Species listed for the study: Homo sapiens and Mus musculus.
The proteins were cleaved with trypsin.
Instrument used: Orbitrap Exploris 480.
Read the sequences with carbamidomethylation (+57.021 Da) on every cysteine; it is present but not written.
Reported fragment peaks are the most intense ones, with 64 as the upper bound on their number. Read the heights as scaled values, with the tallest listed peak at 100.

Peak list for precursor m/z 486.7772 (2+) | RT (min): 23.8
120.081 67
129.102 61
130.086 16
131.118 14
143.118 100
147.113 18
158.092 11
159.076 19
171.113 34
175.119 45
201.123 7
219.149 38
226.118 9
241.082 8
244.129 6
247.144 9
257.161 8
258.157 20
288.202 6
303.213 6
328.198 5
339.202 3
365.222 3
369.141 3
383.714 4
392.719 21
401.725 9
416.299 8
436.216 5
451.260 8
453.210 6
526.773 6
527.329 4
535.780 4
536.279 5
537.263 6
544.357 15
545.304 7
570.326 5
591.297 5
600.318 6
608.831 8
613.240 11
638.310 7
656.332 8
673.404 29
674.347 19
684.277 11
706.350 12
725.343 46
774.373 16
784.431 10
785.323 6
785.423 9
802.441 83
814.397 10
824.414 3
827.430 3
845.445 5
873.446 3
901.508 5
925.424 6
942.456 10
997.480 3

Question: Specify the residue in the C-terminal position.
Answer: Lysine (K).

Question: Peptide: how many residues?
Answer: 8 residues in total.

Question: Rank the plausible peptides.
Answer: AVEEQLRK (99%)

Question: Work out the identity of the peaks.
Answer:
129.102 → y1-H2O+
130.086 → y1-NH3+
143.118 → a2+
147.113 → y1+
171.113 → b2+
303.213 → y2+
328.198 → y5-H2O++
392.719 → y6-H2O++
401.725 → y6++
416.299 → y3+
451.260 → y7++
527.329 → y4-NH3+
544.357 → y4+
673.404 → y5+
784.431 → y6-H2O+
785.423 → y6-NH3+
802.441 → y6+
901.508 → y7+

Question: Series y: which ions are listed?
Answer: y1, y2, y3, y4, y5, y6 and y7.